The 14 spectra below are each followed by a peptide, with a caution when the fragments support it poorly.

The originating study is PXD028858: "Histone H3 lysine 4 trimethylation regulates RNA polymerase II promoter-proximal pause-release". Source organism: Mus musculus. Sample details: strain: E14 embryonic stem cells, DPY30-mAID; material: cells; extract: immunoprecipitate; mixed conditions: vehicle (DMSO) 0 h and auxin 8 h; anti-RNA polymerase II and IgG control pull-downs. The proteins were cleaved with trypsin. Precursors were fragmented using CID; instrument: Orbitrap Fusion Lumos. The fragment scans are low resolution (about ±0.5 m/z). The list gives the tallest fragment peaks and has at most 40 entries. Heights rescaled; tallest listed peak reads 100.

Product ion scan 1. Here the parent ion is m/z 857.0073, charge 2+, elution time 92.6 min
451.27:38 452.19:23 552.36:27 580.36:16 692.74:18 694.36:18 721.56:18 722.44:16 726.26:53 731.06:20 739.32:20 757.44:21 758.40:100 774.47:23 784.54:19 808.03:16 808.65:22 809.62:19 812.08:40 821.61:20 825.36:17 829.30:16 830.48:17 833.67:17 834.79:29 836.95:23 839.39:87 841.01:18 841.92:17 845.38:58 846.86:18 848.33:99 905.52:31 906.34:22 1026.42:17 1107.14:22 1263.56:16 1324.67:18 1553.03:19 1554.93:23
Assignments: 451.27 y1, 905.52 y5, 721.56 b4, 580.36 a3, 808.65 y4 or b5, 848.33 p-H2O(2+), 906.34 y5 isotope
Interpretation: (tmtpro)-FGVLSPDELK(tmtpro), uncertain

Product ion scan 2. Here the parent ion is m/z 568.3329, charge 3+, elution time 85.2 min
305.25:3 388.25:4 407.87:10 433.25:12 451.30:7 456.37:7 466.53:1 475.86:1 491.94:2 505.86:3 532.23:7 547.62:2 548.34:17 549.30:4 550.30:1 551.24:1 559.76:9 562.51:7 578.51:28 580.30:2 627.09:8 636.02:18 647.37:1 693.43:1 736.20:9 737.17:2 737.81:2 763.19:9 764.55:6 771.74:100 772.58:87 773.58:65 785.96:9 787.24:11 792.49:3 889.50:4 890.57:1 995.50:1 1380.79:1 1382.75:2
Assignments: 451.30 y1, 580.30 y2, 693.43 y3, 792.49 y4, 578.51 y7(2+), 636.02 y8(2+), 433.25 b1, 548.34 b2, 647.37 b3, 456.37 b5(2+), 505.86 b6(2+), 627.09 b8(2+) or y8-H2O(2+), 549.30 b2 isotope
Interpretation: (tmtpro)-QDVIEVIEK(tmtpro), carrying a sodium ion in place of a proton (+21.982 Da) at an undetermined site, probable

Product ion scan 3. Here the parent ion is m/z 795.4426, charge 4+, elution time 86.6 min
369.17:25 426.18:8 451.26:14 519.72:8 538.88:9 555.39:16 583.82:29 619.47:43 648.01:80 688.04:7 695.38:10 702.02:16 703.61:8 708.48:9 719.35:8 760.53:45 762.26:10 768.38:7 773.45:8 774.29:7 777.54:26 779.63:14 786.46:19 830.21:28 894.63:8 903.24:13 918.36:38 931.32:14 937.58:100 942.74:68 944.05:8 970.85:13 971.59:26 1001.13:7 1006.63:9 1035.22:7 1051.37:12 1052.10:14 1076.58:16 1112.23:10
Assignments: 369.17 y3, 426.18 y4, 1076.58 y11, 538.88 y11(2+), 830.21 y17(2+), 942.74 y20(2+), 970.85 y21(2+), 1006.63 y22(2+), 1035.22 y23(2+), 519.72 b7(2+), 555.39 b8(2+), 583.82 b9(2+), 619.47 b10(2+), 648.01 b11(2+), 760.53 b14(2+), 1001.13 b19(2+), 1051.37 b20(2+)
Interpretation: (tmtpro)-HELLLGAAGAGPGAGPQQATPGALLQAGPPR as its M+1 isotope, probable
Residues the ladder does not order: H1-A7, P12-A14, G15-A19, P21-A27, P29-R31

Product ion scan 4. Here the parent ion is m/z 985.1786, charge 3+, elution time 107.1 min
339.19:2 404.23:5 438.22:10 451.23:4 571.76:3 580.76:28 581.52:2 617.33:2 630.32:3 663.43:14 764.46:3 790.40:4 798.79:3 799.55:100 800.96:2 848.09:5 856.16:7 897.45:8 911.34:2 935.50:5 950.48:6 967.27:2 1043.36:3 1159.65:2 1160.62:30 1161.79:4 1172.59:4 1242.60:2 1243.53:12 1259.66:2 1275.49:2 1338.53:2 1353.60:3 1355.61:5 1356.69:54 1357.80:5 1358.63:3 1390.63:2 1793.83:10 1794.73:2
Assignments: 451.23 y1, 663.43 y3, 764.46 y4, 950.48 y6, 1160.62 y8, 580.76 y8(2+), 1259.66 y9, 630.32 y9(2+), 799.55 y12(2+), 856.16 y13(2+), 404.23 b1, 1043.36 b6, 1172.59 b7, 1243.53 b8, 1356.69 b9, 848.09 b12(2+), 1793.83 b13, 897.45 b13(2+), 438.22 y5-H2O(2+), 1242.60 y9-NH3, 790.40 y12-H2O(2+), 617.33 b3-NH3, 1338.53 b9-H2O, 1161.79 y8 isotope, 1357.80 b9 isotope, 1794.73 b13 isotope
Interpretation: [+304.2071]-VTEEC[+47.9847]EEAIPQLVPIGETPDK[+304.2071], outside chance

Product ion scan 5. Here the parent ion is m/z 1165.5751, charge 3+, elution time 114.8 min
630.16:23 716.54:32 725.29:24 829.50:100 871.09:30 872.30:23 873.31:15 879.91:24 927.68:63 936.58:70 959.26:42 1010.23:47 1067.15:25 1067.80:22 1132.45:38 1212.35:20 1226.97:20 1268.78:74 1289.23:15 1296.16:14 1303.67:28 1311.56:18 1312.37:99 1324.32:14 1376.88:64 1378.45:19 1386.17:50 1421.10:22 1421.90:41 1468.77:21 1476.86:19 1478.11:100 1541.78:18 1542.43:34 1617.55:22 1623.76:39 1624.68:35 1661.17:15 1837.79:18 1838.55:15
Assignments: 725.29 y6, 959.26 y8, 1623.76 y14, 1837.79 y16, 630.16 b5(2+), 716.54 b7(2+), 829.50 b9(2+), 879.91 b10(2+), 936.58 b11(2+), 1010.23 b12(2+), 1067.80 b13(2+), 1212.35 b16(2+), 1268.78 b17(2+), 1312.37 b18(2+), 1386.17 b19(2+), 1421.10 b20(2+), 1478.11 b21(2+), 1541.78 b22(2+), 1617.55 b23(2+), 1661.17 b24(2+), 1289.23 y23-H2O(2+), 871.09 b10-H2O(2+), 1376.88 b19-H2O(2+), 1468.77 b21-H2O(2+), 1624.68 y14 isotope
Interpretation: [+304.2071]-YK[+304.2071]DEDGDLITIFDSSDLSFAIQC[+47.9847]SR, uncertain

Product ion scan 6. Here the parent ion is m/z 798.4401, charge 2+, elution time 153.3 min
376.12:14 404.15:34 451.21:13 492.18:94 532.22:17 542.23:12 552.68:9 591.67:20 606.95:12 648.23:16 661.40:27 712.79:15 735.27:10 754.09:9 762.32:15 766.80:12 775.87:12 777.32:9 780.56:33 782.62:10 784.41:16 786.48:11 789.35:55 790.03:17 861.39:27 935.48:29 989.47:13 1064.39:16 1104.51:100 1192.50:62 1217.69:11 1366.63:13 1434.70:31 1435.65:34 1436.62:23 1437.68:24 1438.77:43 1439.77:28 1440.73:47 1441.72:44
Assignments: 492.18 y4, 735.27 y6, 935.48 y8, 1064.39 y9, 1192.50 y10, 404.15 b1, 532.22 b2, 661.40 b3, 762.32 b4, 861.39 b5, 989.47 b6, 1104.51 b7, 1217.69 b8, 376.12 a1, 789.35 p-H2O(2+)
Interpretation: (tmtpro)-VQQ(deam)TVQDLFGR, secure
Residues the ladder does not order: F9-R11

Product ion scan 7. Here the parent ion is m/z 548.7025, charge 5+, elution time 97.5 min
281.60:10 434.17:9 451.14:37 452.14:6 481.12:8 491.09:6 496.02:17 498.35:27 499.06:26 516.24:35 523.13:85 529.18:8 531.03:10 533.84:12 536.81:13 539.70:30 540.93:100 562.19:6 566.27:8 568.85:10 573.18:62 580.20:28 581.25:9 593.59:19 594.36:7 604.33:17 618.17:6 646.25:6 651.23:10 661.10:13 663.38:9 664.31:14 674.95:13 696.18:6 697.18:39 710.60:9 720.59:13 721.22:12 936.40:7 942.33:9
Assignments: 451.14 y1, 580.20 y2, 651.23 y3, 481.12 y6(2+), 618.17 y8(2+), 674.95 y9(2+), 710.60 y10(2+), 568.85 b7(2+), 604.33 b8(2+), 661.10 b9(2+), 696.18 b10(2+), 697.18 b16(3+), 434.17 y1-NH3, 562.19 y2-H2O, 452.14 y1 isotope, 581.25 y2 isotope
Interpretation: (tmtpro)-RDQ(deam)NYPGAIAIHHPNVAEK(tmtpro), uncertain; else (tmtpro)-RDQN(deam)YPGAIAIHHPNVAEK(tmtpro), outside chance

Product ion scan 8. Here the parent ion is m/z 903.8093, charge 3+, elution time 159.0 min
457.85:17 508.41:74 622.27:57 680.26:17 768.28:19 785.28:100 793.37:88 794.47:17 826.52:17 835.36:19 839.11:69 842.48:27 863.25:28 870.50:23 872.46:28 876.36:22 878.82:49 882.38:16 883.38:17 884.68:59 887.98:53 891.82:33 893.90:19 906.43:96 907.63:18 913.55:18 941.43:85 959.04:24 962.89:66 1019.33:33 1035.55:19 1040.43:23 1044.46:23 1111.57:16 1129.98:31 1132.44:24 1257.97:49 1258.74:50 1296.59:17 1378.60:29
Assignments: 508.41 y2, 622.27 y3, 785.28 y4, 941.43 y6, 1040.43 y7, 1019.33 b6, 1378.60 b9, 835.36 b12(2+), 913.55 b14(2+), 962.89 b15(2+), 1044.46 b16(2+), 1129.98 b18(2+), 768.28 y4-NH3, 826.52 b12-H2O(2+), 1035.55 b16-H2O(2+), 884.68 b13(2+) or y5
Interpretation: (tmtpro)-DM(diox)IILPEMVGSM(ox)VGVYNGK(tmtpro), outside chance; else (tmtpro)-DMIILPEM(diox)VGSM(ox)VGVYNGK(tmtpro), outside chance; else (tmtpro)-DM(diox)IILPEM(ox)VGSMVGVYNGK(tmtpro), outside chance

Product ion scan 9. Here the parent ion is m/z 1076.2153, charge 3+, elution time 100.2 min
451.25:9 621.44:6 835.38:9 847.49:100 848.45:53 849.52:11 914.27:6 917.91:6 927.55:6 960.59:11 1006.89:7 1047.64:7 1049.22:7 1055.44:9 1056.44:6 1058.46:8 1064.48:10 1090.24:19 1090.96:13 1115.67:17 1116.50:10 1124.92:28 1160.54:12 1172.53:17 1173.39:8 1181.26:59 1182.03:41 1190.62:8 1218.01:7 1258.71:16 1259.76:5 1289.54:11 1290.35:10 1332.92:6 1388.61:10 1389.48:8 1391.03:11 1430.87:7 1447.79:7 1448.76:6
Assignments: 451.25 y1, 621.44 y3, 847.49 y5, 960.59 y6, 1047.64 y7, 914.27 b5, 1160.54 b7, 1289.54 b8, 1447.79 b10, 917.91 b14(2+), 1090.24 b17(2+), 1388.61 b23(2+), 1181.26 b19-H2O(2+), 848.45 y5 isotope, 1290.35 b8 isotope, 1448.76 b10 isotope
Interpretation: (tmtpro)-STYEEFVEGTGSLEEDTSLPEGLK(tmtpro) as its M+1 isotope, probable
Residues the ladder does not order: S1-E5, F6-V7, G9-T10, G11-E14, E15-T17, P20-E21, G22-L23

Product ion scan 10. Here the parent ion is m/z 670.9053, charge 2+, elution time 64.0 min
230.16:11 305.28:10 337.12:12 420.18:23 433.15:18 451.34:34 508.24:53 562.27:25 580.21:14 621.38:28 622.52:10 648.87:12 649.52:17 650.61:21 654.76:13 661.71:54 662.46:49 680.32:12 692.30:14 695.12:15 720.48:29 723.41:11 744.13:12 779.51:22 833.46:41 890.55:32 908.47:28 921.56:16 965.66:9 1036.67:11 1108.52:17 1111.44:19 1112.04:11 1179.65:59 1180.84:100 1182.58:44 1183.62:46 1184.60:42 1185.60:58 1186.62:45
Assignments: 451.34 y1, 508.24 y2, 779.51 y5, 908.47 y6, 433.15 b1, 562.27 b2, 649.52 b3, 720.48 b4, 833.46 b5, 890.55 b6, 621.38 y3 or a3, 692.30 y4 or a4, 661.71 p-H2O(2+)
Interpretation: (tmtpro)-QESALGK(tmtpro), secure
Residues the ladder does not order: none

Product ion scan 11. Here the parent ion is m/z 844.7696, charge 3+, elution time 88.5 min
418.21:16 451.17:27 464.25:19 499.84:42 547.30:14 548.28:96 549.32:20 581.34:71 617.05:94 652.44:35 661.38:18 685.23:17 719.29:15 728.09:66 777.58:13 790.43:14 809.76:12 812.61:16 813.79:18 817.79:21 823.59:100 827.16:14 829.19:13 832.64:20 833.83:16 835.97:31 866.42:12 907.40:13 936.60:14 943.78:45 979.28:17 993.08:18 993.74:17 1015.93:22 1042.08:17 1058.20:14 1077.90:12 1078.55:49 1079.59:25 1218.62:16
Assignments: 451.17 y1, 548.28 y2, 661.38 y3, 790.43 y4, 464.25 y5(2+), 499.84 y6(2+), 581.34 y7(2+), 617.05 y8(2+), 652.44 y9(2+), 728.09 y10(2+), 777.58 y11(2+), 907.40 y13(2+), 993.74 y15(2+), 1058.20 y16(2+), 418.21 b1, 547.30 b2, 719.29 b4, 866.42 b5, 1078.55 b7, 936.60 b14(2+), 993.08 b15(2+), 549.32 y2 isotope, 1079.59 b7 isotope
Interpretation: [+304.2071]-IEGDM[+15.9949]IVC[+47.9847]AAYAHELPK[+304.2071], uncertain

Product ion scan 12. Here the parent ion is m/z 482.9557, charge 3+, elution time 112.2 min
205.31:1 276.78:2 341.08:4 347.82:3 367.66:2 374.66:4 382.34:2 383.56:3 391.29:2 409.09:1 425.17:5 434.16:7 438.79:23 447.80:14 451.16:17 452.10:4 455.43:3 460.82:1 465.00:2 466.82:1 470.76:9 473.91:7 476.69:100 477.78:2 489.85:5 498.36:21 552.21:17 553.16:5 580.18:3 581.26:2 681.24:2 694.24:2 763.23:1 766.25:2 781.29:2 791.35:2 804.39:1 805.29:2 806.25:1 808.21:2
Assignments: 451.16 y1, 552.21 y2, 276.78 y2(2+), 781.29 b4, 391.29 b4(2+), 447.80 b5(2+), 498.36 b6(2+), 434.16 y1-NH3, 438.79 b5-H2O(2+), 476.69 p-H2O(3+), 553.16 y2 isotope
Interpretation: (tmtpro)-M(ox)IESLTK(tmtpro) as its M+1 isotope, secure
Residues the ladder does not order: M1-S4

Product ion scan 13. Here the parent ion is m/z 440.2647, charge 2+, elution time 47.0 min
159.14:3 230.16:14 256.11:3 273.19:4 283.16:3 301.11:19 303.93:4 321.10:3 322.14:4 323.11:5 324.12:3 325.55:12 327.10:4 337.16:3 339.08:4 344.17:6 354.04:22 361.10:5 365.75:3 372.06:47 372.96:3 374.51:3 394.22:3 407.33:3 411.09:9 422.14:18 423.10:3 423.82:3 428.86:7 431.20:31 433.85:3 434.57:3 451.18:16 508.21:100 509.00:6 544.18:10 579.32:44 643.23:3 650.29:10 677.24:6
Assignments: 451.18 y1, 508.21 y2, 579.32 y3, 650.29 y4, 325.55 y4(2+), 361.10 y5(2+), 230.16 b3, 301.11 b4, 372.06 b5, 354.04 b5-H2O, 411.09 b6-H2O, 431.20 p-H2O(2+), 372.96 b5 isotope
Interpretation: TGAAAGK(tmtpro), secure
Residues the ladder does not order: T1-G2

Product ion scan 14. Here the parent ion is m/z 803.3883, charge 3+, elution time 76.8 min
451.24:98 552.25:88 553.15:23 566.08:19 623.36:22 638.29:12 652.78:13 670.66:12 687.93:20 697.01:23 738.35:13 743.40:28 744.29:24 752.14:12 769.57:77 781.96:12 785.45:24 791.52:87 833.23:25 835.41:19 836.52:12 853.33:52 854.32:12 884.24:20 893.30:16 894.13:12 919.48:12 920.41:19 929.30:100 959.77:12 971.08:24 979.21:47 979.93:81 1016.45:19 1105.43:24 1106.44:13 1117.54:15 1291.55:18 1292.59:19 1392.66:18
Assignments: 451.24 y1, 552.25 y2, 623.36 y3, 738.35 y4, 853.33 y5, 1016.45 y6, 1117.54 y7, 652.78 y8(2+), 919.48 b6, 1105.43 b8, 1291.55 b9, 1392.66 b10, 697.01 b10(2+), 893.30 b13(2+), 929.30 b14(2+), 979.21 b15(2+), 835.41 y5-H2O, 687.93 b10-H2O(2+), 769.57 b11-H2O(2+), 836.52 y5-H2O isotope, 854.32 y5 isotope, 1106.44 b8 isotope
Interpretation: (tmtpro)-NDNGVDGEWTYDDATK(tmtpro), secure
Residues the ladder does not order: N1-D6, G7-E8